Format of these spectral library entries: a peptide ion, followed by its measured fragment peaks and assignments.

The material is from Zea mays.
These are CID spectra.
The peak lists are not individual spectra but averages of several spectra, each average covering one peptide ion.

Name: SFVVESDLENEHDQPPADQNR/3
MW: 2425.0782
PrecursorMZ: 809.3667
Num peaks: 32
207.109 124 a2+
235.102 147 b2+
334.170 675 b3+
405.244 62 a4+
417.211 59 y3+
433.235 236 b4+
463.205 77
562.278 196 b5+
589.763 51
649.308 139 b6+
698.299 120 y18+++
700.331 66 y6+
710.807 92 y12++
711.308 118 y12++ iso1
731.320 221 y19+++
775.324 144 y13++
775.825 168 y13++ iso1
797.381 275 y7+
803.346 227 parent-H2O+++
815.349 57 b14++
815.844 63 b14++ iso1
831.864 190 y14++
889.882 158
925.447 47 y8+
932.891 696 y16++
988.410 108 y17-H2O++
997.413 999 y17++
1006.454 49 b9+
1037.941 29 y18-H2O++
1046.948 946 y18++
1096.480 362 y19++
1197.448 20
Match confidence: 99%